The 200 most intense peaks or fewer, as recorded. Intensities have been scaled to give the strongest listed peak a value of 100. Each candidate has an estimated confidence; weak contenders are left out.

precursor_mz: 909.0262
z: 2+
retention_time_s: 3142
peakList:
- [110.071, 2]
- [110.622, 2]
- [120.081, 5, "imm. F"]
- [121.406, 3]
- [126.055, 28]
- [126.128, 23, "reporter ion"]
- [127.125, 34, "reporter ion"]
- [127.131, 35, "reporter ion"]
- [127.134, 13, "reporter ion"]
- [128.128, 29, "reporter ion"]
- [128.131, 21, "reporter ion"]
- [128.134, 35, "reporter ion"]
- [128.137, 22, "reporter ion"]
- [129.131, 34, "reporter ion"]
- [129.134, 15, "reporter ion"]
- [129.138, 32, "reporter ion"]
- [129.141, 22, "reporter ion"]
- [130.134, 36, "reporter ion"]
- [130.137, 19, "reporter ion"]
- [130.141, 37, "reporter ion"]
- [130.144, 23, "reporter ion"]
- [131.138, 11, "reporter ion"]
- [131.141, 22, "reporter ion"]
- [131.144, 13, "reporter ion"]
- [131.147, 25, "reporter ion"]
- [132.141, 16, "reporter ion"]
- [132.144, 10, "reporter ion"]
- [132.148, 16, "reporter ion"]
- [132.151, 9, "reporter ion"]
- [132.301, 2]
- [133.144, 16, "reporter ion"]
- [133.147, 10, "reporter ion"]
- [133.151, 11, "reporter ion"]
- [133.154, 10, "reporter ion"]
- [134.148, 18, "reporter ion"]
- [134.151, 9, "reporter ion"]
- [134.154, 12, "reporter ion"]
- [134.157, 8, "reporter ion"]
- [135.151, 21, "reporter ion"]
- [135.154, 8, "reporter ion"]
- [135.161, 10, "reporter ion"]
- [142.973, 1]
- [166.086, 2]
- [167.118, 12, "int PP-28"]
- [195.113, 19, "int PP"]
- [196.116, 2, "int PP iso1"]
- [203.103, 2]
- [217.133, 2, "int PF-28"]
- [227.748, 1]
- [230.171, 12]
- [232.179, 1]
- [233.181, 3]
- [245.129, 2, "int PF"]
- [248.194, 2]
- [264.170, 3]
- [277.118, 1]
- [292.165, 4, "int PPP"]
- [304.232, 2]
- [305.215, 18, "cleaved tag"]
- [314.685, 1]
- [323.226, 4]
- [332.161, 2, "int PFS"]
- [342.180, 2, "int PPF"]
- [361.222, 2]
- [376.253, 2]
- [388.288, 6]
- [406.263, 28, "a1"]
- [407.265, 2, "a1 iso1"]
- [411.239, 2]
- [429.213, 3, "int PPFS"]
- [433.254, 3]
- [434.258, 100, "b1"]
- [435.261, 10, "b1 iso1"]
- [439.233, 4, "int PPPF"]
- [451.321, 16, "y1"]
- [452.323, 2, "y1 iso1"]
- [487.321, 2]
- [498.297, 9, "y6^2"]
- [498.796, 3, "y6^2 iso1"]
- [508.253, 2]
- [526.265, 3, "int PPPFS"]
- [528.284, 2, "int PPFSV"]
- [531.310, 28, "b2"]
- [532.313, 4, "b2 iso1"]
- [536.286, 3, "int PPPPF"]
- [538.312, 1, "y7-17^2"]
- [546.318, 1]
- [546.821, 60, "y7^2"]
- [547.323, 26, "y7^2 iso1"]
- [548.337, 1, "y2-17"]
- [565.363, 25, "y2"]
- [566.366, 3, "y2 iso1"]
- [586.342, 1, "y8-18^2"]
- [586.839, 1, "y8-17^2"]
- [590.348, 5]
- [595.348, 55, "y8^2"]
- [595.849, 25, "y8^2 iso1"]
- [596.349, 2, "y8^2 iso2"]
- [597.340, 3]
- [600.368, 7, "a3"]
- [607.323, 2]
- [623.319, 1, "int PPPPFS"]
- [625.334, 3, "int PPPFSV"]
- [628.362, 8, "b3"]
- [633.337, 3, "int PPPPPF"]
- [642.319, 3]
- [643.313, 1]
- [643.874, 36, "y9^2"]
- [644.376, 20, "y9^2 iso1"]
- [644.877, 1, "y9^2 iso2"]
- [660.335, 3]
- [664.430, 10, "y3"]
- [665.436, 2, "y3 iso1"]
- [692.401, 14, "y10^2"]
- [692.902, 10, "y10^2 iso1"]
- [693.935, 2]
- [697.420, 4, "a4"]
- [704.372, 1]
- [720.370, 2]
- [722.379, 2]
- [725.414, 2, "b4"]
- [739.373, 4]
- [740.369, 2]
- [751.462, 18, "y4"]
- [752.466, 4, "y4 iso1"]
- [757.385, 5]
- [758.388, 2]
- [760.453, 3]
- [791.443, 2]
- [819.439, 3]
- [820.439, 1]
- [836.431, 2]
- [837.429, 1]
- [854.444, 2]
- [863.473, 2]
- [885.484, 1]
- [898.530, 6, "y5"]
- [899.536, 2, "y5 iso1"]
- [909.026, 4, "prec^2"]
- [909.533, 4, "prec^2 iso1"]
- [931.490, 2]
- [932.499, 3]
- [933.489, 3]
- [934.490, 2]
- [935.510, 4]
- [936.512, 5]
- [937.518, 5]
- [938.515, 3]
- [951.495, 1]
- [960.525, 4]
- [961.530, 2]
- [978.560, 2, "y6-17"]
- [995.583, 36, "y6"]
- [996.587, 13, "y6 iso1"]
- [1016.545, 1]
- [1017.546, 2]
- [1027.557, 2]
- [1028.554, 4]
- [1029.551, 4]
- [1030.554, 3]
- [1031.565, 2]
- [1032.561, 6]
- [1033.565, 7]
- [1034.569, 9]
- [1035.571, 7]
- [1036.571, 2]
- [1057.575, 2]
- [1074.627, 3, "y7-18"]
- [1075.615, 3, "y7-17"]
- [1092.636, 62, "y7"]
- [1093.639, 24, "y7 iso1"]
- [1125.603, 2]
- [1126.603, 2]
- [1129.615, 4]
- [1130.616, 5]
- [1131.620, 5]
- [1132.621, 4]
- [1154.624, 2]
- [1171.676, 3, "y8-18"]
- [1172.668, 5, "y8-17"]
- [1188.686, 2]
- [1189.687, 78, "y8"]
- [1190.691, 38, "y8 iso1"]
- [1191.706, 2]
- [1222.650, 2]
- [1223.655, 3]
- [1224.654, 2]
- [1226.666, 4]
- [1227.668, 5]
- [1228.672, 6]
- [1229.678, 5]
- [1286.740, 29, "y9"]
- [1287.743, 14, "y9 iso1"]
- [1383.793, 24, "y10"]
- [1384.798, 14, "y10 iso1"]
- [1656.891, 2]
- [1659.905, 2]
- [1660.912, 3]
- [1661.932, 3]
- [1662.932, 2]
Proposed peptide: [TMTpro]-EPPPPPFSVNK[TMTpro], 0.99
Mods: a TMTpro tag on the N-terminus and a TMTpro tag on K11
Calculated monoisotopic mass: 1816.0380 Da
Error: -0.1 ppm
Share of listed intensity explained: 85%
Cleavages seen: 10 of 10
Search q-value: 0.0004
From protein: Inositol polyphosphate 5-phosphatase OCRL (OCRL, Q01968)
Protein positions: 176-186
Species: Homo sapiens
Precursor neutral mass: 1816.038 Da
Residues the ladder does not order: none

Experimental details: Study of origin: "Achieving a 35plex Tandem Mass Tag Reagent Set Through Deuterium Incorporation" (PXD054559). The sample analysed here came from Homo sapiens. Conditions of this sample: material: cells. The peptides result from digestion with trypsin. Ion dissociation was performed by HCD.